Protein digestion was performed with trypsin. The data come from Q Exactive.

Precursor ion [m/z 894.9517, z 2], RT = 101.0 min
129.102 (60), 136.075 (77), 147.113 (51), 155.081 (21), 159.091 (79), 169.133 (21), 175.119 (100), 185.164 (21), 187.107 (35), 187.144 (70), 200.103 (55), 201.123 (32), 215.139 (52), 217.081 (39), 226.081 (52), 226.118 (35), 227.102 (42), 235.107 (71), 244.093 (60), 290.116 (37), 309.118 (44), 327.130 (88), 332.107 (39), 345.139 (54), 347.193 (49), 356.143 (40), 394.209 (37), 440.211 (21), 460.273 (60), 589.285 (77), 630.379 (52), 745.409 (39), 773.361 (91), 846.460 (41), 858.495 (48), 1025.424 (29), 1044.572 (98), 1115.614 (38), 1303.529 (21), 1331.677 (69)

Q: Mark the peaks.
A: 129.102 = y1-H2O, 147.113 = y1, 159.091 = immonium W, 187.144 = internal-TI-CO, 215.139 = internal-TI, 217.081 = internal-DT, 226.081 = b2-H2O, 244.093 = b2, 327.130 = b3-H2O, 345.139 = b3, 347.193 = y3, 440.211 = b4-H2O, 460.273 = y4, 630.379 = y6, 745.409 = y7, 858.495 = y8, 1044.572 = y9, 1115.614 = y10, 1331.677 = y12

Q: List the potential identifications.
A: ENTIDTAWLDGIIAEK - confident, 99%

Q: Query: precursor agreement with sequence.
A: Since the calculated m/z is 894.9543, the error works out to -3.0 ppm.

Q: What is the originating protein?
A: Acetyl-CoA carboxylase (PANT1444_LOCUS14218, A0A7S0HNJ0), residues 598 to 613 (not unique: other genes encoding it, 1).